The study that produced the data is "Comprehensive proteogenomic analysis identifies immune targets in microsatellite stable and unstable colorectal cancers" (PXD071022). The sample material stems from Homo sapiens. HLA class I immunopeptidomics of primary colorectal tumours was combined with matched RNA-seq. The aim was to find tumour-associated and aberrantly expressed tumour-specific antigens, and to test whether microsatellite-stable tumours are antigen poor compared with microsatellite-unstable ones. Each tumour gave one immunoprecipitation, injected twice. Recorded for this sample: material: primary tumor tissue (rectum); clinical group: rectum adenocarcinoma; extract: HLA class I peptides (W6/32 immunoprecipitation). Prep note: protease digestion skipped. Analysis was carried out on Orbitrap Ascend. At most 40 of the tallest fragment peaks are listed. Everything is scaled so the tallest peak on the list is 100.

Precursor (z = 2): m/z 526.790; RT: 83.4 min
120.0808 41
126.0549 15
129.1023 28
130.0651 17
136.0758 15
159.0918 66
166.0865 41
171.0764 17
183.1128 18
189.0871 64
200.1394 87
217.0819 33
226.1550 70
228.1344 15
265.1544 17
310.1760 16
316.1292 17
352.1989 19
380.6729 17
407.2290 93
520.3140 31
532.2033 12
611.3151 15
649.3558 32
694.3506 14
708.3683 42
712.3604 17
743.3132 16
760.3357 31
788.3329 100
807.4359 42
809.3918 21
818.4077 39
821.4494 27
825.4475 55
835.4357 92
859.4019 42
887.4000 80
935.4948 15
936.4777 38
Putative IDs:
  NLLTHIENV, almost certain
Mods: none
Formula: C46H77N13O15
Order not shown by the fragments: N1-L2, H5-E7
Marked peaks: a2 = 200.1394 | b2 = 228.1344 | y5 = 611.3151 | y6-H2O = 694.3506 | y6 = 712.3604 | y7-H2O = 807.4359 | b7 = 821.4494 | y7 = 825.4475 | b8 = 935.4948
Looks chimeric with: SEWELPKY/2 at m/z 526.26, with b2 = 217.0819 | y2 = 310.1760 | y3 = 407.2290 | y4 = 520.3140 | b4 = 532.2033 | y5 = 649.3558 | y6 = 835.4357